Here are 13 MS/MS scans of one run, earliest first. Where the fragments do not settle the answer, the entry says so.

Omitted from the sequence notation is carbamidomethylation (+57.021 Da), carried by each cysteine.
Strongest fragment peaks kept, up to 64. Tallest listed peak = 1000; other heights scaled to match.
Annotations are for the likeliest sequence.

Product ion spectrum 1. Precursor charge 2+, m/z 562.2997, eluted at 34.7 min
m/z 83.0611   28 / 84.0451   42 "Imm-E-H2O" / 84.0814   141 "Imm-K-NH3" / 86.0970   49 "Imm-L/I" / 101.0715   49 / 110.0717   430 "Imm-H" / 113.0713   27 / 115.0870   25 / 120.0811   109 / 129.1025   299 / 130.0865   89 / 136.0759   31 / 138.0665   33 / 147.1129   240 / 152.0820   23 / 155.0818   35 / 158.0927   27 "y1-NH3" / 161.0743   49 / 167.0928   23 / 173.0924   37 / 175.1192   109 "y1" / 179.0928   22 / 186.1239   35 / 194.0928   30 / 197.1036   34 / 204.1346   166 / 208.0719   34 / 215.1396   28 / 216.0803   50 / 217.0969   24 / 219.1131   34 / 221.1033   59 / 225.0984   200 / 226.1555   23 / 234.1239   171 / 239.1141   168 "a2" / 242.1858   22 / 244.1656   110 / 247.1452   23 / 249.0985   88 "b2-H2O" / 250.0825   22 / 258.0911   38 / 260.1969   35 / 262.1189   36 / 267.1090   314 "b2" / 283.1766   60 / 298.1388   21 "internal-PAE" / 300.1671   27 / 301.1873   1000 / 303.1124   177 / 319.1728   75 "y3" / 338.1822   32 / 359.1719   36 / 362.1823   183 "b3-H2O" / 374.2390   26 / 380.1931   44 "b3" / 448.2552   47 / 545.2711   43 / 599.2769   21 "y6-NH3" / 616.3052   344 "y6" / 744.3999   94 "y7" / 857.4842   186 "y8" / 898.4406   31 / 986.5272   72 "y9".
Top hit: HELKPAEGSR, probable, 90%
Precursor error: +5.9 ppm
Source protein: Large ribosomal subunit protein uL15 (rplO, P0A0F5)

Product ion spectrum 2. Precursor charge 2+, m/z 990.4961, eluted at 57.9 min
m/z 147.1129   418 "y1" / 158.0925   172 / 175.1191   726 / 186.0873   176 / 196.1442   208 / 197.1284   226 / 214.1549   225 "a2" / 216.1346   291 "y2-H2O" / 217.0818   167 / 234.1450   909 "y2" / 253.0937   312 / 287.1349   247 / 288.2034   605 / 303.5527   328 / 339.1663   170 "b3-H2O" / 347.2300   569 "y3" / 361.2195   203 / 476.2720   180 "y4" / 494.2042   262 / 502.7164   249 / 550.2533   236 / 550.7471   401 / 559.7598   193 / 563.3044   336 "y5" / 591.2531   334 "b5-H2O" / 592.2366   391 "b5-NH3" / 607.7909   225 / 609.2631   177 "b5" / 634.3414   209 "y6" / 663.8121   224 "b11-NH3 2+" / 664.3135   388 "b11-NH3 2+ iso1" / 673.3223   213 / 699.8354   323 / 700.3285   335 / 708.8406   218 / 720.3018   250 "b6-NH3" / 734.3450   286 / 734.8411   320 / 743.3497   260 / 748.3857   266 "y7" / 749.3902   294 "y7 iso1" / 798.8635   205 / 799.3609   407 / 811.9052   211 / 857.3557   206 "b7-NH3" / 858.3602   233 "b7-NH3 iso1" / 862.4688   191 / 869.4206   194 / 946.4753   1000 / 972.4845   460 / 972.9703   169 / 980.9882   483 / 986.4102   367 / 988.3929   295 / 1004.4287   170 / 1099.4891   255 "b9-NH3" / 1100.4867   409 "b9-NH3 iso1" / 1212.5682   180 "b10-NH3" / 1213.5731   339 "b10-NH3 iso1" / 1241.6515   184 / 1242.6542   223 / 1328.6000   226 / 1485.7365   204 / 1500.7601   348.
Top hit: QIDHDQHELLNASELSK via the M+3 peak, secure, 98%

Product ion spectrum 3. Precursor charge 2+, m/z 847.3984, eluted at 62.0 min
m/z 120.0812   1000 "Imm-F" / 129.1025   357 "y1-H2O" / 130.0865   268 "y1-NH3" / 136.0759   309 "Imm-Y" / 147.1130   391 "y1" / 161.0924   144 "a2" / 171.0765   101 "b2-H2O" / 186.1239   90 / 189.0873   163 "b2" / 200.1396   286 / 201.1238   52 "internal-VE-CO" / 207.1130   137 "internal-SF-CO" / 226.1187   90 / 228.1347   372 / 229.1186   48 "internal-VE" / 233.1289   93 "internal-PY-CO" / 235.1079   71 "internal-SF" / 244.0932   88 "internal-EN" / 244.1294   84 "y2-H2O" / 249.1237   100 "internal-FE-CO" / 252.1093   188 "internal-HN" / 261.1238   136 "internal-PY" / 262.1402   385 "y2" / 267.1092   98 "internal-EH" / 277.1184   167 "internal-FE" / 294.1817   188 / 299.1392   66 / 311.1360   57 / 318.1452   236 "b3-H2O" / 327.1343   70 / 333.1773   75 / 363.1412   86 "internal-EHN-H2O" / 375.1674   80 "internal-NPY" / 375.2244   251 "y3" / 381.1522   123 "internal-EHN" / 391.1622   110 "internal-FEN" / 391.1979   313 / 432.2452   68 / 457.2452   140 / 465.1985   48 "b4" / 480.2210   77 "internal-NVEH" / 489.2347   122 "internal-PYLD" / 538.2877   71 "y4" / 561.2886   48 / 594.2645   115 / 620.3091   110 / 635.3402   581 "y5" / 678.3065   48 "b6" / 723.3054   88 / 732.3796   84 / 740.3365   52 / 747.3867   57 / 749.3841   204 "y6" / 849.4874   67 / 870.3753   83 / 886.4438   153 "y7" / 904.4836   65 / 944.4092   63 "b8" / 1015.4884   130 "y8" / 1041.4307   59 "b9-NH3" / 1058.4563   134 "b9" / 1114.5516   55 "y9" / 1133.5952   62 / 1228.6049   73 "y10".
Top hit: TSFENVEHNPYLDK via the M+1 peak, secure, 99%

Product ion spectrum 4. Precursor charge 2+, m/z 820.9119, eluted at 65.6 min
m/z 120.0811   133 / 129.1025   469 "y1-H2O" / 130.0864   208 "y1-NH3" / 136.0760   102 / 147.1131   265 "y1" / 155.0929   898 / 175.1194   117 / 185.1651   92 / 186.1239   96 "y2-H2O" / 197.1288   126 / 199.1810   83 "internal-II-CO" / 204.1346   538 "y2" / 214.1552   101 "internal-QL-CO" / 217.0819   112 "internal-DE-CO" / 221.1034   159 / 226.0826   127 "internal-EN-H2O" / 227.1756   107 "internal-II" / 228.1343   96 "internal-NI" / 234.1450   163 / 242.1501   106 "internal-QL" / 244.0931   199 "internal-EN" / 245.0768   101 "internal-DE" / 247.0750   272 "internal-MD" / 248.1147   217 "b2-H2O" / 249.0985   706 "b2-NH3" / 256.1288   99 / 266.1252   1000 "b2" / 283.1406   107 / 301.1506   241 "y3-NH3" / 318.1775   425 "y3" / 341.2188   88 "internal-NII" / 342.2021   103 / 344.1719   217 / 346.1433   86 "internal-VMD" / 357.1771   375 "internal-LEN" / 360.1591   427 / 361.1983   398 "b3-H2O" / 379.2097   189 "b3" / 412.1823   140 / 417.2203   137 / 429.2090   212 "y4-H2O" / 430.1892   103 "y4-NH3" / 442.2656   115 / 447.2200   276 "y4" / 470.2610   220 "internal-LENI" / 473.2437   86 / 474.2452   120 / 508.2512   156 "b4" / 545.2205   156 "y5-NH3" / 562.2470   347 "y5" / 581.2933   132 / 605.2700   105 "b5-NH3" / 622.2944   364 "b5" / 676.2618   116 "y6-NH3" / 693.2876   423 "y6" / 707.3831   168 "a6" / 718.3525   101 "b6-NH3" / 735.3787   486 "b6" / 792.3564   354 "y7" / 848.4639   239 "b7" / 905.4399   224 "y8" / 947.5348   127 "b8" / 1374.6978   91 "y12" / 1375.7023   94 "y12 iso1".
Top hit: HQLENIIVMDENGK via the M+1 peak, secure, 99%
Source protein: Valine--tRNA ligase (valS, Q931Q1)

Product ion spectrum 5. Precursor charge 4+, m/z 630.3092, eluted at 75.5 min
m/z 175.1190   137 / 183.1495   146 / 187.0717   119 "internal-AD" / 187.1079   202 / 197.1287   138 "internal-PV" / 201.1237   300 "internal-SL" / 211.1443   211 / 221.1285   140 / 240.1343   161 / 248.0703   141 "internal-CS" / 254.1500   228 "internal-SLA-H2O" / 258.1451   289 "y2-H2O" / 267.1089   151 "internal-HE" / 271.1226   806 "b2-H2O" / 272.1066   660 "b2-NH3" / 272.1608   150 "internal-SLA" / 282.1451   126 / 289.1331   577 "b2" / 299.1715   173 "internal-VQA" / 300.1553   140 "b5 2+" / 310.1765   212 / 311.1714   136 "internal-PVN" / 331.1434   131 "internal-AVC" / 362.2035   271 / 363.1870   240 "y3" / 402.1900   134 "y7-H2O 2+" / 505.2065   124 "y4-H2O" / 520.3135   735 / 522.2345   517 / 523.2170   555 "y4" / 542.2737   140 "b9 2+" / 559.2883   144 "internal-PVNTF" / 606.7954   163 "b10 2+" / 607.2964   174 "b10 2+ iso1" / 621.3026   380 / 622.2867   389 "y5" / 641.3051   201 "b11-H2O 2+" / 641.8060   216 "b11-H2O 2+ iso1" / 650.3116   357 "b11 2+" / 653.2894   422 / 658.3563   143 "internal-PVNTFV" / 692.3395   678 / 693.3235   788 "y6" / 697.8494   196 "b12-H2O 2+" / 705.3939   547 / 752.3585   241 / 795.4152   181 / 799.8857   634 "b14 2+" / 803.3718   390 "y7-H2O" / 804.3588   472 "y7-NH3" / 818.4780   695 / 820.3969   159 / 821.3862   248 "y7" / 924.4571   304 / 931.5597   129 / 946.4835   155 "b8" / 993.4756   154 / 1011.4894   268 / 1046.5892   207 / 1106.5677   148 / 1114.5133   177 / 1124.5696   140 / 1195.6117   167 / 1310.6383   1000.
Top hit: CKPVNTFVHESLADVQAVCSQ[+0.9840]K, uncertain, 50% or CKPVNTFVHESLADVQAVCSQK via the M+1 peak, uncertain, 40% or CKPVNTFVHESLADVQ[+0.9840]AVCSQK, outside chance, 10%
Source protein: Ribonuclease pancreatic (RNASE1, P61823)

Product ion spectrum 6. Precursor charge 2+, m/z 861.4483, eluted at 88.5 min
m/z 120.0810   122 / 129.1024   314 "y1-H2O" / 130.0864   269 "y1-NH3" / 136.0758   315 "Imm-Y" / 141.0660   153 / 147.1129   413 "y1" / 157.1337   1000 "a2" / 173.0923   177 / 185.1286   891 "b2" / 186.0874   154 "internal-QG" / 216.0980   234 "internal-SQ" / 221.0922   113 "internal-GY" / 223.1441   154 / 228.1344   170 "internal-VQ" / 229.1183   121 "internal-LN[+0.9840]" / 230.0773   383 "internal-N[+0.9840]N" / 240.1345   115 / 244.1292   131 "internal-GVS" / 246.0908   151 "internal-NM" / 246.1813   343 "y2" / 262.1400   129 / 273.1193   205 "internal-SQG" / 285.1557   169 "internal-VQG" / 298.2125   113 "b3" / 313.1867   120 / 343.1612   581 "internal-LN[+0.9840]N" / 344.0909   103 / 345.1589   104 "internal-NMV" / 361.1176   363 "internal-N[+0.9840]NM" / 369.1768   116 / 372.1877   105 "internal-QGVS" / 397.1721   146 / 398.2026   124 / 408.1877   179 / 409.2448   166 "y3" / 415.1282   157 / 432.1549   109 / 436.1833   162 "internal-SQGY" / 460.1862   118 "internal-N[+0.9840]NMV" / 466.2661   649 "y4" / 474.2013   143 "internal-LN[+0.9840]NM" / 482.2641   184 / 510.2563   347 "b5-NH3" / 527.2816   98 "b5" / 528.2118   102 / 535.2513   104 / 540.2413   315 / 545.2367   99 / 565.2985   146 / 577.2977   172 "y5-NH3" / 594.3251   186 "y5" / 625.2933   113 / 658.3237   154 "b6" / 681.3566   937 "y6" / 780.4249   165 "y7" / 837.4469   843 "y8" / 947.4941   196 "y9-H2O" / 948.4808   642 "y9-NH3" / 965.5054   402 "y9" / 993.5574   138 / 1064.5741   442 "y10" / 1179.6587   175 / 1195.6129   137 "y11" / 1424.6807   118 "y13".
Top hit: ALLN[+0.9840]NMVQGVSQGYVK, favoured, 65% or ALLNN[+0.9840]MVQGVSQGYVK, outside chance, 30%
Source protein: Large ribosomal subunit protein uL6 (rplF, Q99S36)

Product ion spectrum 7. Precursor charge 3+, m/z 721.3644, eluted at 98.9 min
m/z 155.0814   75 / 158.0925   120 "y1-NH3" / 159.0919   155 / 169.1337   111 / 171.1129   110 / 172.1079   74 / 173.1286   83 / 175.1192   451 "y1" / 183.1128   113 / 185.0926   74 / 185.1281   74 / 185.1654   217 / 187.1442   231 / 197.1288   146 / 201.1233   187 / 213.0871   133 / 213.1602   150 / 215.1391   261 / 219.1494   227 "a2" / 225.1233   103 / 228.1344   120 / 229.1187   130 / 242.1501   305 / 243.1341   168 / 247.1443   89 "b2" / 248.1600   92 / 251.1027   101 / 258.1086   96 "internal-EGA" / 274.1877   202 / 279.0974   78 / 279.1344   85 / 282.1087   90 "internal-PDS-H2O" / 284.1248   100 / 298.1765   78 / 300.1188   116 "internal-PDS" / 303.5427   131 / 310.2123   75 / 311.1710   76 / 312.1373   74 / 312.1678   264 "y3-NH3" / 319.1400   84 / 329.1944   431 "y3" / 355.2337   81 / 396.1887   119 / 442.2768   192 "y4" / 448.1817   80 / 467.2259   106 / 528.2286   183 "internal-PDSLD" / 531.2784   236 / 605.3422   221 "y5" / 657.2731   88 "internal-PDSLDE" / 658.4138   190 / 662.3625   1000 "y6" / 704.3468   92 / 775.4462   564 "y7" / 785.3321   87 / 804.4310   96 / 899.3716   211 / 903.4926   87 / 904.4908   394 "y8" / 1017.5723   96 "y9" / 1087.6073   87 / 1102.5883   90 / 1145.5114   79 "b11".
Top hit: VFPDSLDEGANIEIGYLPGR, probable, 90%
Precursor error: +1.0 ppm
Source protein: Protein/nucleic acid deglycase HchA (hchA, P64312)

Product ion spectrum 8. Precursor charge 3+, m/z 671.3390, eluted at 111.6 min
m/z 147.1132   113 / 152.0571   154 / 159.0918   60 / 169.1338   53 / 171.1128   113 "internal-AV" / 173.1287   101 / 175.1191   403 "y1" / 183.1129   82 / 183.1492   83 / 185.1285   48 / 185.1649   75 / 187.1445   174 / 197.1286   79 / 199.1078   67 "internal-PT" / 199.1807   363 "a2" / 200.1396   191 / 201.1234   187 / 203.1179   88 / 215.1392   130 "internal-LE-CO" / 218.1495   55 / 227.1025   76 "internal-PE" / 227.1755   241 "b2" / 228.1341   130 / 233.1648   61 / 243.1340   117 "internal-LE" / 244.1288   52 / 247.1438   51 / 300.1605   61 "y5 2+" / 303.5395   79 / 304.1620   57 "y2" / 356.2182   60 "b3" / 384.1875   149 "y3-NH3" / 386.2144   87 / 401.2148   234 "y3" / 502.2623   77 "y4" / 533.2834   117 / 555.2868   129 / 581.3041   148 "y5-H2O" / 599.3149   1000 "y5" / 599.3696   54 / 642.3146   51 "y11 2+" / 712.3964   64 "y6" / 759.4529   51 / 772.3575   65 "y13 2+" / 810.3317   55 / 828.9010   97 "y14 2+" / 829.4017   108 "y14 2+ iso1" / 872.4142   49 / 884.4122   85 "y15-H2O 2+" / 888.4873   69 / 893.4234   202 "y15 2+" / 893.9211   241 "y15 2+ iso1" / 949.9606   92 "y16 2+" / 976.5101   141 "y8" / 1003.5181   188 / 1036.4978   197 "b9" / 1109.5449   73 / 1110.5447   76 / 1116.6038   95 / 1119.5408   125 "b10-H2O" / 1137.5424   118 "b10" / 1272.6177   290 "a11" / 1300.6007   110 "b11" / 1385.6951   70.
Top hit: ILELMEAVDTYIPTPER and a sodium ion in place of a proton (+21.982 Da), position not fixed by the fragments, probable, 90%
Source protein: Elongation factor Tu (tuf, P64028)

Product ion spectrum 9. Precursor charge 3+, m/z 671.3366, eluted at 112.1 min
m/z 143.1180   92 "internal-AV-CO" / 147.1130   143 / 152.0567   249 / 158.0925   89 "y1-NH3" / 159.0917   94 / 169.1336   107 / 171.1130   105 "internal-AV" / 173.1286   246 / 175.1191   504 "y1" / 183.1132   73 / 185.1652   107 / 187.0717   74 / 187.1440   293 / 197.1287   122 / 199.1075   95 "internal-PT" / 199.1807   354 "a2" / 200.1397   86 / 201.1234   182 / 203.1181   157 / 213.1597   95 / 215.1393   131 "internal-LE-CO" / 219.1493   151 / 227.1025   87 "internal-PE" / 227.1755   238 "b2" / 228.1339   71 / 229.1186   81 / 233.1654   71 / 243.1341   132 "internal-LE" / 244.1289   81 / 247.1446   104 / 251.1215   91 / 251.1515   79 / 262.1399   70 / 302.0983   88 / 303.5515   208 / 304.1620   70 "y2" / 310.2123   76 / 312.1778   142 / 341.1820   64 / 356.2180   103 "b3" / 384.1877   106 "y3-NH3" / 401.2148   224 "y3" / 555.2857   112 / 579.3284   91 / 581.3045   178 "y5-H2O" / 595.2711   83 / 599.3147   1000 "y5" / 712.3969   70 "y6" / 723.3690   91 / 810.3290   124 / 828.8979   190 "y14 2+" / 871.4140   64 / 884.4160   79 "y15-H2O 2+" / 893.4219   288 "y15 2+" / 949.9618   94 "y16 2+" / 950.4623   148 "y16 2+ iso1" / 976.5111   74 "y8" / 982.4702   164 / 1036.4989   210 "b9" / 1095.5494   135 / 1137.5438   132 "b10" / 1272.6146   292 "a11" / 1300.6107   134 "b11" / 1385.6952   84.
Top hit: ILELMEAVDTYIPTPER, carrying a sodium ion in place of a proton (+21.982 Da) at an undetermined site, probable, 90%
Source protein: Elongation factor Tu (tuf, P64028)

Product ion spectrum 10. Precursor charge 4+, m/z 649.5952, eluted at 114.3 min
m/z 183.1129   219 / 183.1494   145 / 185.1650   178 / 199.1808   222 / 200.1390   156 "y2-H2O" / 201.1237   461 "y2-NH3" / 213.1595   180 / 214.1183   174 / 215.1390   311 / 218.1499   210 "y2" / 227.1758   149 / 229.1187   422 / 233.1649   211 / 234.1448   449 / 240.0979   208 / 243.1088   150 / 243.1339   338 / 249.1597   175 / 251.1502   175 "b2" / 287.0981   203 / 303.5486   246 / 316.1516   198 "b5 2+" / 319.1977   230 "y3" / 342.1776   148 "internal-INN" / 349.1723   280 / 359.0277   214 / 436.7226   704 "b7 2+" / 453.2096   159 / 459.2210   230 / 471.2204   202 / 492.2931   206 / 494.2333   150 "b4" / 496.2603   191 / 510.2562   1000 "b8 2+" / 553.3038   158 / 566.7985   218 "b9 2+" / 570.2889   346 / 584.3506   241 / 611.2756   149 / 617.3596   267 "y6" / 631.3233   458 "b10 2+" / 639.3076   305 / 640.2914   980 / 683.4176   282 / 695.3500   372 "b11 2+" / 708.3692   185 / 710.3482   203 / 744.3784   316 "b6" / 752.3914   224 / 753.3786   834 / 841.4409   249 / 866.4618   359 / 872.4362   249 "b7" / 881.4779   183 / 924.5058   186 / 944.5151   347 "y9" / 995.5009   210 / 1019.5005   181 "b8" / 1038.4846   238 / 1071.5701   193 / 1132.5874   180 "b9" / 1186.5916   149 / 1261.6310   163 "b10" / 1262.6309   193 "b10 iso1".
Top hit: HLQDHIQFLEQFINNVNALTAK via the M+2 peak, secure, 99%

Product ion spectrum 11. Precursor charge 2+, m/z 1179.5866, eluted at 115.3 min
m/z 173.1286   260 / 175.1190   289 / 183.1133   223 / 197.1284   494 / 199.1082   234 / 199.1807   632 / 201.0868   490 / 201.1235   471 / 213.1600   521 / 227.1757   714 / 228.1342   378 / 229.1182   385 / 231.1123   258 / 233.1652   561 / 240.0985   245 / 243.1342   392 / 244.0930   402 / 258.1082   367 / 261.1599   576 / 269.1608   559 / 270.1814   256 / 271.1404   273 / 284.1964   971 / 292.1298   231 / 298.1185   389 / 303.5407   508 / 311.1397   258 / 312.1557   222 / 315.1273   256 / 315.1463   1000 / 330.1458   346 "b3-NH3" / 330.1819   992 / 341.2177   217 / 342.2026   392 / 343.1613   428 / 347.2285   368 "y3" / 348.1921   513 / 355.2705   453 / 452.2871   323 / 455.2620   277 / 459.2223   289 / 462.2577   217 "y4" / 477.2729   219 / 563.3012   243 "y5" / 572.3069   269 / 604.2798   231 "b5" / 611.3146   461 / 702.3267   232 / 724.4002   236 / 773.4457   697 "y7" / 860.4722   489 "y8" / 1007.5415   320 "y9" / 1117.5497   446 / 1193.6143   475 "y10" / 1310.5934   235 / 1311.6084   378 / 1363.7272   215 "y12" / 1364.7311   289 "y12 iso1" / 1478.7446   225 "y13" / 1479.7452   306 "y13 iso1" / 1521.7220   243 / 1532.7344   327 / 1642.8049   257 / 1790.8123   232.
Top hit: QFAEQLYN[+0.9840]GLWFSPLTDSLK, probable, 90%
Precursor error: +0.3 ppm
Source protein: Argininosuccinate synthase (argG, P63644)

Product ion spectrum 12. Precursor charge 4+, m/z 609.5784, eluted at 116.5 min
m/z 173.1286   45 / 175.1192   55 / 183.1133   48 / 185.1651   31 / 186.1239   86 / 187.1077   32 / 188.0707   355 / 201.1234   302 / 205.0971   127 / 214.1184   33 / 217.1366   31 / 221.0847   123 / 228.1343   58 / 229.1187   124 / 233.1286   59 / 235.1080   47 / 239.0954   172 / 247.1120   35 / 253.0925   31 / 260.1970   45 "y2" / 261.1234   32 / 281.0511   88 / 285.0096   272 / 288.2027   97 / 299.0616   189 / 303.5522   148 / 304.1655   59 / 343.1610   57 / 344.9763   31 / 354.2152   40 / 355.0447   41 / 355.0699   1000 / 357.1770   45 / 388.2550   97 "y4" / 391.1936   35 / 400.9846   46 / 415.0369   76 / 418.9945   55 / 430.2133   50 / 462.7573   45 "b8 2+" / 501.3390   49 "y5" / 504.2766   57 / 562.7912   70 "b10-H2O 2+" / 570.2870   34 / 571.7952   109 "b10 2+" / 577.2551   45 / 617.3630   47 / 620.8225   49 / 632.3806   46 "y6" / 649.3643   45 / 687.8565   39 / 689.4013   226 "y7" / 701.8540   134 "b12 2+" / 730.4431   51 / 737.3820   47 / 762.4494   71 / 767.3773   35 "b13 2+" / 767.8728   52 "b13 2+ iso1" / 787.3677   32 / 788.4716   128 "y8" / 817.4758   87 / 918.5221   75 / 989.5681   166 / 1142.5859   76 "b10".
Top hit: KPMILFGHMSPYMIVGMIGAIK via the M+1 peak, secure, 99%

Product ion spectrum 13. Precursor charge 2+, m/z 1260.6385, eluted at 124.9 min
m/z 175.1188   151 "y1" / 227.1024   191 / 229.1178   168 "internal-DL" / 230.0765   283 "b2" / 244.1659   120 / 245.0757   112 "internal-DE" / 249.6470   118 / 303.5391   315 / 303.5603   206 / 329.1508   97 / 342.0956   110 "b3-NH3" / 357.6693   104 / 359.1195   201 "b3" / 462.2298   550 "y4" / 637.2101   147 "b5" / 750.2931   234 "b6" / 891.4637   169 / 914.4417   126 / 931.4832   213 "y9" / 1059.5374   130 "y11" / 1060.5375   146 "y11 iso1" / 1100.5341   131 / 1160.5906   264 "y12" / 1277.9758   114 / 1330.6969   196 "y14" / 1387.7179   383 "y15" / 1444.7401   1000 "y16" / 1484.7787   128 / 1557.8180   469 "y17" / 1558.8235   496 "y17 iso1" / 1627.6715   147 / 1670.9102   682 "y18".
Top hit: NDEYDLVIIGGGITGAGIALDASER via the M+1 peak, secure, 99%
Source protein: Aerobic glycerol-3-phosphate dehydrogenase (glpD, Q99UH2)

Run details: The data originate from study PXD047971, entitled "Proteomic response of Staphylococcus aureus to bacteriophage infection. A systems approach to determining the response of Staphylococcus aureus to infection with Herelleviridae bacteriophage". The sample analysed here came from Staphylococcus aureus. The study asks how a phage-resistant clinical Staphylococcus aureus strain of sequence type 239 responds to infection with a Herelleviridae phage. Exponential cultures were either infected with phage vB_SauM-515A1 at MOI 10 or left uninfected for 30 min, in three biological replicates, and analysed by proteomics alongside transcriptomics. Cells were lysed with lysostaphin and deoxycholate, reduced with TCEP, alkylated with chloroacetamide, precipitated with chloroform-methanol, digested with trypsin and desalted on C18. Analysis was by nanoLC reversed-phase C18 on a Q Exactive HF-X with nano-ESI. Protein digestion was performed with trypsin.